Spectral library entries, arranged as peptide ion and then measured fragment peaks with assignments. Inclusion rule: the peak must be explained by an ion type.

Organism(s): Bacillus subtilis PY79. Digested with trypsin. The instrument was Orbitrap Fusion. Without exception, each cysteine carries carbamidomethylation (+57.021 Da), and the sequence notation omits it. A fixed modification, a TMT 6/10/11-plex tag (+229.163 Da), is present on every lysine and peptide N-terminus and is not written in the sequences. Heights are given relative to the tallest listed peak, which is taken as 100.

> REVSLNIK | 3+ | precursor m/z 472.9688
- 1041.625 (7) (b7)
- 1013.631 (17) (a7)
- 928.543 (70) (b6)
- 911.517 (16) (b6-NH3)
- 900.548 (15) (a6)
- 814.499 (16) (b5)
- 803.520 (7) (y5)
- 797.476 (8) (b5-NH3)
- 786.507 (39) (a5)
- 716.488 (15) (y4)
- 701.416 (29) (b4)
- 684.390 (28) (b4-NH3)
- 683.404 (12) (b4-H2O)
- 673.419 (25) (a4)
- 603.404 (49) (y3)
- 597.357 (17) (b3-NH3)
- 515.314 (13) (b2)
- 498.289 (19) (b2-NH3)
- 489.361 (28) (y2)
- 487.320 (18) (a2)
- 376.277 (100) (y1)
- 230.171 (81) (whole tag)
Chance of being right: 99%

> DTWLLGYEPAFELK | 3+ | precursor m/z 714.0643
- 1207.621 (16) (b8)
- 1078.579 (11) (b7)
- 1050.586 (9) (a7)
- 933.564 (46) (y6)
- 915.517 (69) (b6)
- 858.495 (35) (b5)
- 836.510 (18) (y5)
- 765.473 (40) (y4)
- 745.411 (82) (b4)
- 717.416 (20) (a4)
- 632.327 (56) (b3)
- 618.405 (35) (y3)
- 604.332 (16) (a3)
- 489.362 (60) (y2)
- 446.247 (20) (b2)
- 376.277 (100) (y1)
- 345.198 (11) (b1)
- 316.167 (7) (int. PAF)
- 230.171 (81) (whole tag)
- 169.098 (22) (int. PA)
- 159.092 (9) (imm(W))
- 141.103 (16) (int. PA-CO)
- 136.076 (55) (imm(Y))
- 120.081 (36) (imm(F))
Chance of being right: 99%

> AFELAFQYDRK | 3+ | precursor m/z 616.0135
- 1545.830 (39) (y10)
- 1470.760 (8) (b10)
- 1398.761 (18) (y9)
- 1314.652 (8) (b9)
- 1269.718 (34) (y8)
- 1156.633 (22) (y7)
- 1139.605 (12) (y7-NH3)
- 1085.595 (22) (y6)
- 1068.570 (7) (y6-NH3)
- 1036.567 (13) (b7)
- 921.501 (13) (y5-NH3)
- 908.510 (21) (b6)
- 880.513 (7) (a6)
- 793.442 (26) (y4-NH3)
- 761.441 (70) (b5)
- 690.404 (59) (b4)
- 662.409 (6) (a4)
- 630.379 (18) (y3-NH3)
- 577.320 (66) (b3)
- 549.325 (10) (a3)
- 532.377 (55) (y2)
- 515.351 (13) (y2-NH3)
- 448.277 (17) (b2)
- 376.277 (31) (y1)
- 301.208 (18) (b1)
- 273.213 (12) (a1)
- 230.171 (100) (whole tag)
- 136.076 (8) (imm(Y))
- 120.081 (44) (imm(F))
Chance of being right: 99%

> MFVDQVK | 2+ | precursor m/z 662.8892
- 1324.773 (100) (p)
- 964.568 (15) (y6)
- 949.505 (12) (b6)
- 921.509 (4) (a6)
- 850.435 (21) (b5)
- 822.441 (4) (a5)
- 817.500 (11) (y5)
- 722.376 (43) (b4)
- 718.431 (15) (y4)
- 607.349 (10) (b3)
- 603.404 (22) (y3)
- 586.378 (9) (y3-NH3)
- 585.394 (2) (y3-H2O)
- 579.353 (4) (a3)
- 508.280 (22) (b2)
- 480.285 (6) (a2)
- 475.345 (13) (y2)
- 376.276 (31) (y1)
- 361.211 (22) (b1)
- 333.216 (11) (a1)
- 230.170 (72) (whole tag)
- 120.081 (4) (imm(F))
Chance of being right: 99%

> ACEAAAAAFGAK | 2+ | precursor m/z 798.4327
- 1295.662 (5) (y11)
- 1220.598 (5) (b11)
- 1149.554 (11) (b10)
- 1092.536 (11) (b9)
- 1064.539 (4) (a9)
- 1006.588 (11) (y9)
- 945.467 (36) (b8)
- 935.552 (13) (y8)
- 874.430 (51) (b7)
- 864.515 (16) (y7)
- 846.434 (4) (a7)
- 803.393 (54) (b6)
- 793.479 (20) (y6)
- 775.398 (6) (a6)
- 732.356 (58) (b5)
- 722.441 (21) (y5)
- 704.361 (13) (a5)
- 661.319 (48) (b4)
- 651.404 (25) (y4)
- 633.324 (13) (a4)
- 590.282 (44) (b3)
- 562.287 (26) (a3)
- 504.336 (30) (y3)
- 461.239 (19) (b2)
- 447.314 (12) (y2)
- 433.244 (12) (a2)
- 432.155 (3) (int. CEAA)
- 376.277 (41) (y1)
- 361.119 (8) (int. CEA)
- 301.208 (23) (b1)
- 290.081 (4) (int. CE)
- 273.213 (16) (a1)
- 230.171 (100) (whole tag)
Chance of being right: 99%